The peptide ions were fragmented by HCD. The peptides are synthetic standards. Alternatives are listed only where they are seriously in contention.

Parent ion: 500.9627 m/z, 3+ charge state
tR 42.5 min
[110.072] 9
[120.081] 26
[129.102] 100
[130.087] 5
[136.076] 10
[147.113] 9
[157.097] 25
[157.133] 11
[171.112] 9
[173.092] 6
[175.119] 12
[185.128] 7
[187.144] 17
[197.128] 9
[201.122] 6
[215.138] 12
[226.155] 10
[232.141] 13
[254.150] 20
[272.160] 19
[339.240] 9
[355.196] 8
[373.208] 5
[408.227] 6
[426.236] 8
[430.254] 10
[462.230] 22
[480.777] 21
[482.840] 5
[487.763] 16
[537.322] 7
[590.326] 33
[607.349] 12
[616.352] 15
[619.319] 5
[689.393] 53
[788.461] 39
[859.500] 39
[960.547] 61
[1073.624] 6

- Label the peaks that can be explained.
  y1 +R: 175.119
y2 +G: 232.141
y4 +TE: 462.230
y5 +K: 590.326
y6 +V: 689.393
y7 +V: 788.461
y8 +A: 859.500
y8²⁺: 430.254
y9 +T: 960.547
y9²⁺: 480.777
y10 +I: 1073.624
y10²⁺: 537.322
y12²⁺ +GT: 616.352
b2 +GV: 157.097
y12-H2O²⁺: 607.349
a2: 129.102
internal LG: 171.112
internal TA: 173.092
internal TI-CO: 187.144
internal TI-H2O: 197.128
internal TI: 215.138
internal LGT-H2O: 254.150
internal LGT: 272.160
internal GTIT: 373.208

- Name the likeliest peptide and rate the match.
  GVLGTITAVVKTEGR
Chance of being right: 99%

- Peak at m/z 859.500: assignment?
  m/z 859.500: y8, the last 8 residues (AVVKTEGR), charge 1+.

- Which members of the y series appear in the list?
  y1, y2, y4, y5, y6, y7, y8, y9, y10 and y12.

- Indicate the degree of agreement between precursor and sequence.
  The error is -0.6 ppm relative to the theoretical m/z of 500.9630.

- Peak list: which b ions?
  b2.